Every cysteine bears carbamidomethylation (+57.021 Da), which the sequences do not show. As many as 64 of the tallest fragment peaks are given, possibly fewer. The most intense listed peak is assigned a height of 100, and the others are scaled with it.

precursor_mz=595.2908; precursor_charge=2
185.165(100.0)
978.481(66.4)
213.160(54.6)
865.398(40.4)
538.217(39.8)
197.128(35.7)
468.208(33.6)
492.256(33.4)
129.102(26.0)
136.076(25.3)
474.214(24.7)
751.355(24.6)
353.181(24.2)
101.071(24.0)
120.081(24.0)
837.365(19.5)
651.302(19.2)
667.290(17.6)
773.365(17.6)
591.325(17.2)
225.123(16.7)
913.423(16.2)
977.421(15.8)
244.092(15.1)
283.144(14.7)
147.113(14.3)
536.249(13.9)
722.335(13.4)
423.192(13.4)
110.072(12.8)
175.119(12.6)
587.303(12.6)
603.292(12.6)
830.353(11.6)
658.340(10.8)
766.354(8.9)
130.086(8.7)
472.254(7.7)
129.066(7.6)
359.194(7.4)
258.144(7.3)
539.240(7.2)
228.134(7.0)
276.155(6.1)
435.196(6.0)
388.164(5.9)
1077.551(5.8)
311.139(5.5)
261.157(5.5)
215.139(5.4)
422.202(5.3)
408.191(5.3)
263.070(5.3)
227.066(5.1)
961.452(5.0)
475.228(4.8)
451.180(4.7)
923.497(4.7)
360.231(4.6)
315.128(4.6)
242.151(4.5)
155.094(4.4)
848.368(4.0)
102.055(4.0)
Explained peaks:
- y1, 147.113
- y2, 261.157
- y3, 408.191
- y5, 536.249
- y6, 667.290
- y7, 830.353
- y8, 977.421
- b2, 213.160
- b3, 360.231
- y1-H2O, 129.102
- y1-NH3, 130.086
- y5-CH4SO, 472.254
- y6-CH4SO, 603.292
- y7-CH4SO, 766.354
- y8-CH4SO, 913.423
- a2, 185.165
- imm F, 120.081
- imm Y, 136.076
Match: VIFYMGAM[Oxidation]NK (secure)
Mods: oxidation on M8; Elemental formula: C54H84N12O14S2; Monoisotopic mass: 1188.5671 Da; Precursor error: -0.1 ppm; Matched intensity: 36%; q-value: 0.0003; Organism: Mus musculus; Observed mass: 1188.567 Da; Residues whose order the peaks leave open: V1-I2, G6-A7

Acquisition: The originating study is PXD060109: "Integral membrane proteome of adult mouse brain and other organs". The biological source of the sample is Mus musculus. The sample: genotype: wild type; material: heart; extract: integral membrane fraction (carbonate-extracted); time: adult. Proteins were proteolysed with trypsin.